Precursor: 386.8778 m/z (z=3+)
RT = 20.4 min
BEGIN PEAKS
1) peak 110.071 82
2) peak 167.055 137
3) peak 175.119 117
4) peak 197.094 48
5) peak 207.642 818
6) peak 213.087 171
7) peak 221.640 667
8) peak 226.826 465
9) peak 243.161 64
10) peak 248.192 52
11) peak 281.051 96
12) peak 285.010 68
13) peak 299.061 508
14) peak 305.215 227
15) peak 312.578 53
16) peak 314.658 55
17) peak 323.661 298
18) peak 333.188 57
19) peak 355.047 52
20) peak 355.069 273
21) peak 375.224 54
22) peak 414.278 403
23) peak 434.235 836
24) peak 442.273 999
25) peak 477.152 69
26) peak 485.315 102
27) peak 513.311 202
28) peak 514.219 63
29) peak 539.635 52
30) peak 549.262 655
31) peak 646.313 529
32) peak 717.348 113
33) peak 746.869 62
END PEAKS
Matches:
* (tmtpro)-HAPN(deam)TGTR, confident, 99%
Modified residues: a TMTpro tag on the N-terminus and deamidation on N4; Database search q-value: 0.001; Neutral mass: 1157.612 Da
Fragment assignments: {"110.071": "H immonium", "175.119": "y1", "213.087": "PN(deam) internal", "221.640": "b1 2+", "305.215": "intact tag", "314.658": "y6-H2O 2+", "323.661": "y6 2+", "333.188": "y3", "414.278": "a1", "434.235": "y4", "442.273": "b1", "485.315": "a2", "513.311": "b2", "549.262": "y5", "646.313": "y6", "717.348": "y7"}

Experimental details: Protease for the digest: trypsin. Tandem mass spectra were obtained on Orbitrap Fusion Lumos.